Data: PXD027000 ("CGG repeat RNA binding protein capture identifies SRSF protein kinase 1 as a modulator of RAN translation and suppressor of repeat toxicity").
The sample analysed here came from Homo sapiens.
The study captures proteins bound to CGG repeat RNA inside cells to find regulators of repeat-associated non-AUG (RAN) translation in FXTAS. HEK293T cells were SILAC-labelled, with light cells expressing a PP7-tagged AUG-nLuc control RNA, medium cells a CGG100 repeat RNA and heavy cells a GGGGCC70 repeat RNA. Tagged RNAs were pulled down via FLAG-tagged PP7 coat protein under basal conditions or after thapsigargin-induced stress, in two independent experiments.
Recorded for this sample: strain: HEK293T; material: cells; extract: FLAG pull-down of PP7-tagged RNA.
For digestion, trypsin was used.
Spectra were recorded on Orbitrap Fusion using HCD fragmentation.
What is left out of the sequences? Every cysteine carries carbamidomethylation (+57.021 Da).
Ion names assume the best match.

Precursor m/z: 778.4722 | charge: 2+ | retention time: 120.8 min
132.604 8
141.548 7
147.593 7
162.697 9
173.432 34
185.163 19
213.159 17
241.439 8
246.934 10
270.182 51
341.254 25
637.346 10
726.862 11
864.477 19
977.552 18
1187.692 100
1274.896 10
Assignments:
637.346: y6
864.477: y8
977.552: y9
1187.692: y11
213.159: b2
270.182: b3
185.163: a2
Suggested sequence: VLGVPIIVQASQAEK[Label:2H(4)]
Chance of being right: 90%
Chemical formula: C70H118[2H]4N18O21; Precursor mass error: +1.0 ppm; Explained intensity: 65%; Bonds covered: 6 of 14; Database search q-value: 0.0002; Organism: Homo sapiens; Stretches of unproven order: V1-L2, P5-I6, V8-Q9, A10-K15